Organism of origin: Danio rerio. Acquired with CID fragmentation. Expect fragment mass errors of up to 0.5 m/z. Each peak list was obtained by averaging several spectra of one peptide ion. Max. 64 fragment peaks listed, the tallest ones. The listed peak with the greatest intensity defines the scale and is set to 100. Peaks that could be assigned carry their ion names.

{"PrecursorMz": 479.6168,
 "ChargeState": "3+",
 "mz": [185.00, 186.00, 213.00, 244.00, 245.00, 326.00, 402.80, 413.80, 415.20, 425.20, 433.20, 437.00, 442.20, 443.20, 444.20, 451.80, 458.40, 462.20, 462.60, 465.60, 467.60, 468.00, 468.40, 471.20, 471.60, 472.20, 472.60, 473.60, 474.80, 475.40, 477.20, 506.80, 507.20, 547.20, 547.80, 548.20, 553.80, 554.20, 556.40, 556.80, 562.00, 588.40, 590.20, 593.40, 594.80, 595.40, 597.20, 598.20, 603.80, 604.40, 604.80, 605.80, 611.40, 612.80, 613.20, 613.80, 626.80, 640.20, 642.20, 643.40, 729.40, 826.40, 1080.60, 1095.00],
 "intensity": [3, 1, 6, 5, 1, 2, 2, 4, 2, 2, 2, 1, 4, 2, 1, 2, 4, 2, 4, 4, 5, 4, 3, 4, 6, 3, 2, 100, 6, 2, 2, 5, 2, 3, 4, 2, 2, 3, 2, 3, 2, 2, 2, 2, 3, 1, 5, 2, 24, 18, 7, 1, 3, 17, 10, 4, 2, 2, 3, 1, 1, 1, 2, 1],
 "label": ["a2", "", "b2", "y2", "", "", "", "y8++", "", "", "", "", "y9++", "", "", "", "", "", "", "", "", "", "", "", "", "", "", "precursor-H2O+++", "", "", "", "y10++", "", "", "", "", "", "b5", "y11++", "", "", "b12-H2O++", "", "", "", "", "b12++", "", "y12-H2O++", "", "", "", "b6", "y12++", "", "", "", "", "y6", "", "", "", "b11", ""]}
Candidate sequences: {"VILVEGPSGDLIPK": 0.99}
Modifications: none
Chemical formula: C66H113N15O20
Explained intensity: 57%
Cleavages seen: 8 of 13
Protein match: Catechol O-methyltransferase A (comta, F4ZGF2)
Residues: 154-167
Species: Danio rerio
Order not fixed by the main ion series: V1-I2, P7-S8, G9-L11, P13-K14